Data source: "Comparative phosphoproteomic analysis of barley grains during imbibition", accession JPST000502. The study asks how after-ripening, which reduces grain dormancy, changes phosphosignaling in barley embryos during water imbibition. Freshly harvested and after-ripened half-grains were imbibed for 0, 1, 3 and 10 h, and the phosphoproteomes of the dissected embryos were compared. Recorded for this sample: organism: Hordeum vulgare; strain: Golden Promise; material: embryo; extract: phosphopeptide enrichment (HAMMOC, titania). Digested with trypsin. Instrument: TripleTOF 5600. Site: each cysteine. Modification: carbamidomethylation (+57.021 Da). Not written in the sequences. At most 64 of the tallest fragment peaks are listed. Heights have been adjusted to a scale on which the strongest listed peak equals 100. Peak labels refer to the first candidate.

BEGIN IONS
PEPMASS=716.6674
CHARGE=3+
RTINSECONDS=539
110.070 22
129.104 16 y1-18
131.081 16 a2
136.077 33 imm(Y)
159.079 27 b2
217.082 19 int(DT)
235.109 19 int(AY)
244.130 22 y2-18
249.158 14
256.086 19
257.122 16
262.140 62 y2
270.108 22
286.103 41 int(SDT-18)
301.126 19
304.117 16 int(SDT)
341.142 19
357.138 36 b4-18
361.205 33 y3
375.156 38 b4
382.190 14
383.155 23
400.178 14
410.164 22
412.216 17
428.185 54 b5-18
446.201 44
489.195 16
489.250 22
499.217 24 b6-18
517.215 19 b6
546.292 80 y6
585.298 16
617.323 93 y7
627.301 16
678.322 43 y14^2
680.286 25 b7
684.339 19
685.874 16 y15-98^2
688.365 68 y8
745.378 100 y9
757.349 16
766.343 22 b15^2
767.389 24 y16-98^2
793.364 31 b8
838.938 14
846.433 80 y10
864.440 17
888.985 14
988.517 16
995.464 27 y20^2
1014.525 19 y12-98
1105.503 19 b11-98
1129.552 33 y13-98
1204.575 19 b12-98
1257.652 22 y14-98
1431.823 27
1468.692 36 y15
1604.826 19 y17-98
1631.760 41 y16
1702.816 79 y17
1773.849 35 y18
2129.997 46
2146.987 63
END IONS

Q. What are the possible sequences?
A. ASDTAAYIKDS[+79.9663]VTGAAGGAVDK (99%)

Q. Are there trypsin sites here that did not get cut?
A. missed=1; after K9.

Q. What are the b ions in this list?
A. b2, b4, b6, b7, b8 and b15.

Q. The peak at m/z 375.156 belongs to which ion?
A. m/z 375.156 is due to b4, that is, the first 4 residues (ASDT), charge 1+.

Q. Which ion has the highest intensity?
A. The signal at m/z 745.378 corresponds to y9, namely the last 9 residues (GAAGGAVDK), charge 1+.